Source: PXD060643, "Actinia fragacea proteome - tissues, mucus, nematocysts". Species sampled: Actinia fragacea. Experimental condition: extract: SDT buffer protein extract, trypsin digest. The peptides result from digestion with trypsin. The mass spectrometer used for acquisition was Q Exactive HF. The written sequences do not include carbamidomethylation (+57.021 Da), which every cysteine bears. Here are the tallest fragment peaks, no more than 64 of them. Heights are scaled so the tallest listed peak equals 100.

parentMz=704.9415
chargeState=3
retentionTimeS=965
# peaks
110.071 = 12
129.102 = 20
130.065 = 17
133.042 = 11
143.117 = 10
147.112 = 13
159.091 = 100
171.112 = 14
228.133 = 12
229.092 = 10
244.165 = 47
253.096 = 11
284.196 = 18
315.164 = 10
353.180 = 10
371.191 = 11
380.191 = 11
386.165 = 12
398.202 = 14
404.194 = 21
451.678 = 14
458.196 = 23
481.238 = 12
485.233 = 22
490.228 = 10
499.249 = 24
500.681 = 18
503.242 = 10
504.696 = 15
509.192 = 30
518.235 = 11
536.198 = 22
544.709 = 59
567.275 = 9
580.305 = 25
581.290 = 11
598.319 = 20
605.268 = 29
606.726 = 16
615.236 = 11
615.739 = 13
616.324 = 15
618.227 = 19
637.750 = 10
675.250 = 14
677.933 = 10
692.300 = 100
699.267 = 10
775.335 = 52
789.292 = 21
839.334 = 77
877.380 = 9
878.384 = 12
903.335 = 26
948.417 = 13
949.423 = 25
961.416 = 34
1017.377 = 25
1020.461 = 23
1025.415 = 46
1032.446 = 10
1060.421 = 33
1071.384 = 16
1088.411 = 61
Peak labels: 147.11 is y1, 244.17 is y2, 404.19 is y3, 518.24 is y4, 605.27 is y5, 692.30 is y6, 839.33 is y7, 1025.42 is y8, 458.20 is b4, 618.23 is b5, 675.25 is b6, 789.29 is b7, 903.34 is b8, 1017.38 is b9, 509.19 is b9^2, 1088.41 is b10, 544.71 is b10^2, 637.75 is b11^2, 129.10 is y1-18, 775.34 is y7-64, 961.42 is y8-64, 504.70 is y8-17^2, 1032.45 is y9-64, 500.68 is b9-17^2, 1071.38 is b10-17, 536.20 is b10-17^2, 1060.42 is a10, 699.27 is precursor-17^3, 229.09 is int. NN, 133.04 is imm(C(cam)), 159.09 is imm(W)
What it could be:
1. DRGECGNNNAWM(ox)SSNCPK	good, 90%
Modified residues: oxidation on M12; Formula: C81H125N29O32S3; Matched intensity: 68%; Backbone bonds with an ion: 14 of 17; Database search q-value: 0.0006; Precursor neutral mass: 2111.803 Da